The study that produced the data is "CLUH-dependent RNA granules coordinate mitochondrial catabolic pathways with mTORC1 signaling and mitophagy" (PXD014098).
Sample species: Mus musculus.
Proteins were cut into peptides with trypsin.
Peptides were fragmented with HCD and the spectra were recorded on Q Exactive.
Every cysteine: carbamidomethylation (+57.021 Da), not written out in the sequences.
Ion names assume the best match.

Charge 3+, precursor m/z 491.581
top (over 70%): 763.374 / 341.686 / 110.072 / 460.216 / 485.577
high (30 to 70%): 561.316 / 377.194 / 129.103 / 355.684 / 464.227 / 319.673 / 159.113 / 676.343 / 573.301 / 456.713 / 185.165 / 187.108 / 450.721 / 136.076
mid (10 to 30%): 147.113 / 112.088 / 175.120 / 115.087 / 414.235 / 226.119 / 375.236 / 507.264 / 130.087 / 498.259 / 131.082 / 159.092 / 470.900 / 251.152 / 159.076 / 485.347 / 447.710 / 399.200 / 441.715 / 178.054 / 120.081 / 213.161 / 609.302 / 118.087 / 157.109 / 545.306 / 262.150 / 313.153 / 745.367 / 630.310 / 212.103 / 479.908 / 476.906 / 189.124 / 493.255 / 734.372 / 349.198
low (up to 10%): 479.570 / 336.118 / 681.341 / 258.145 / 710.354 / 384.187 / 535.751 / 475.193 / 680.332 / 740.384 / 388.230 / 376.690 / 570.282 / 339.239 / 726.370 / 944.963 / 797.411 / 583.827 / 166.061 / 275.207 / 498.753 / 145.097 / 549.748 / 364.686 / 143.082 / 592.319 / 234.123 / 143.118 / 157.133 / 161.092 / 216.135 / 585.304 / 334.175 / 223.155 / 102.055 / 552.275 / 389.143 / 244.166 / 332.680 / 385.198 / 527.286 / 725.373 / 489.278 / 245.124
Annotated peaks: y1 175.120; y2 262.150; y3 375.236; y4 561.316; y5 676.343; y6 763.374; y7 2+ 450.721; y8 2+ 507.264; b4 460.216; b5 573.301; b6 710.354; b6 2+ 355.684; b7 2+ 399.200; b8 2+ 456.713; b9 2+ 549.748; y1-H2O 157.109; y2-NH3 245.124; y6-H2O 745.367; y7-H2O 2+ 441.715; y8-H2O 2+ 498.259; y8-NH3 2+ 498.753; b8-H2O 2+ 447.710; a2 161.092; a5 545.306; p-H2O 3+ 485.577; LH-CO internal 223.155; LH internal 251.152; SDW internal 389.143; imm H 110.072; imm R-NH3 112.088; imm W 159.092
ID: TSRDLHSDWLSR, probability 99%
Mods: none | Explained intensity: 45% | Bonds covered: 8 of 11 | Protein: N(4)-(beta-N-acetylglucosaminyl)-L-asparaginase (Aga, Q64191) | Species: Mus musculus | Precursor neutral mass: 1471.721 Da